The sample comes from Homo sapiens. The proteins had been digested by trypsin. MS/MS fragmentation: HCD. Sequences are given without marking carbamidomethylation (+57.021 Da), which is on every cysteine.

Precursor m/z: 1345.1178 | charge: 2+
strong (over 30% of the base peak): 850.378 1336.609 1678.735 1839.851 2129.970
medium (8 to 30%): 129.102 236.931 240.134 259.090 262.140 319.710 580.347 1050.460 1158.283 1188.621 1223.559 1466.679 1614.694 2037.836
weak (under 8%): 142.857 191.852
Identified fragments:
m/z 129.102: y1-H2O
m/z 262.140: y2
m/z 850.378: y8
m/z 1050.460: y10
m/z 1223.559: b11
m/z 1336.609: prec-NH3^2+
m/z 1466.679: y14
m/z 1678.735: y16
m/z 1839.851: b17
m/z 2129.970: y21
Candidate peptides:
1. [Acetyl]-MEEKPSGPIPDMLATAEPSSSETDK (90%)
Chemical formula: C112H181N27O45S2
Calculated mass: 2688.2146 Da
Matched intensity: 73%
Cleavages seen: 6 of 24
Source protein: Zinc finger protein 414 (ZNF414, Q96IQ9)
Position in protein: 1-25
Organism: Homo sapiens
Measured neutral mass: 2688.221 Da
Residues whose order the peaks leave open: M1-K4, P5-I9, P10-D11, M12-T15, A16-E17, P18-T23, D24-K25